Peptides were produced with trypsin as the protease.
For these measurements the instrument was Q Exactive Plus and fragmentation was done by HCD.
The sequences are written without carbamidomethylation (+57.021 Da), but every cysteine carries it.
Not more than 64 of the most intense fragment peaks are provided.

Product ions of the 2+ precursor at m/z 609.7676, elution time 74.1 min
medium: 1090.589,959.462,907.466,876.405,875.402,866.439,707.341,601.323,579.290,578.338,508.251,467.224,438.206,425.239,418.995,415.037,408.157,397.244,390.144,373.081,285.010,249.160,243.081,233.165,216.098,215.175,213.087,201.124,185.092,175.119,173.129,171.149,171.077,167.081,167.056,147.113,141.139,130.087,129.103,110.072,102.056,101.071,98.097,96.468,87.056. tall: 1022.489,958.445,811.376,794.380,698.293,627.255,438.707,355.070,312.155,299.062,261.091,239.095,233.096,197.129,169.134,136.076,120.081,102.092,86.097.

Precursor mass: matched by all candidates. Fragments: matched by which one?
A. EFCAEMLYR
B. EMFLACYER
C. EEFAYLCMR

The answer is B.

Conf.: confident, 99%
Peaks accounted for:
| m/z | ion |
|---|---|
| 86.097 | immonium L/I |
| 102.056 | a1 |
| 120.081 | immonium F |
| 136.076 | immonium Y |
| 175.119 | y1 |
| 233.096 | a2 |
| 243.081 | b2-H2O |
| 261.091 | b2 |
| 390.144 | b3-H2O |
| 408.157 | b3 |
| 467.224 | y3 |
| 627.255 | y4 |
| 698.293 | y5 |
| 811.376 | y6 |
| 958.445 | y7 |